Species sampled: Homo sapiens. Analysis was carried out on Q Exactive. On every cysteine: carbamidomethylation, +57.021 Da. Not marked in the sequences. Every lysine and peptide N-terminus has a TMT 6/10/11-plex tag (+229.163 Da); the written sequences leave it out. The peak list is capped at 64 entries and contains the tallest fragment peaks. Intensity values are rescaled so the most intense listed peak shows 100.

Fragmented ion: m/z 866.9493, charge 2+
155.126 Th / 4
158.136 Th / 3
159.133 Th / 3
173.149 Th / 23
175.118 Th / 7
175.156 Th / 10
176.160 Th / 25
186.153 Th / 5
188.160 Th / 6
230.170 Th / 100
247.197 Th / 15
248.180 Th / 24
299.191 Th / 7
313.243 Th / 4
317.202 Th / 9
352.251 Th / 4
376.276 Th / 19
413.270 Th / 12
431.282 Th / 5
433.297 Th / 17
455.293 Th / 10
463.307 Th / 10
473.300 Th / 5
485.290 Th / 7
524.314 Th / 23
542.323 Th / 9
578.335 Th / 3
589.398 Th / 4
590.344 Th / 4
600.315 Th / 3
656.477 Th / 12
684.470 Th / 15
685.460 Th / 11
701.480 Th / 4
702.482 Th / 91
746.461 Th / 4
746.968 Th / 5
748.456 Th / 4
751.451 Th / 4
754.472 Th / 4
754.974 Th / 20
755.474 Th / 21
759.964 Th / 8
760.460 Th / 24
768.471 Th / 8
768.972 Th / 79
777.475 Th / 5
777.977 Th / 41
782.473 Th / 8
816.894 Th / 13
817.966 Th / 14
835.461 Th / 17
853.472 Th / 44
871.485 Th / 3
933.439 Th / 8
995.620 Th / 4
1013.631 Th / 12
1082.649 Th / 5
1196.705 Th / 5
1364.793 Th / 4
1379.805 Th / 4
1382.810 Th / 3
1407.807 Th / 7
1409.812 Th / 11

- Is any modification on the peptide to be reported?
  Yes, phosphorylation on S1 and phosphorylation on S3.

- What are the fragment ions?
  376.276 y_1 +K, 433.297 y_2 +G, 589.398 y_3 +R, 702.482 y_4 +L, 1013.631 y_7 +PVD, 684.470 y_4-H2O, 685.460 y_4-NH3, 995.620 y_7-H2O, 1082.649 y_8-H3PO4, 455.293 b_2-H3PO4, 933.439 b_6-H3PO4, 817.966 precursor-H3PO4++, 230.170 intact tag

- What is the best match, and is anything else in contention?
  S[+79.9663]RS[+79.9663]PVDLRGK
Confidence: confident
Not ruled out: none in contention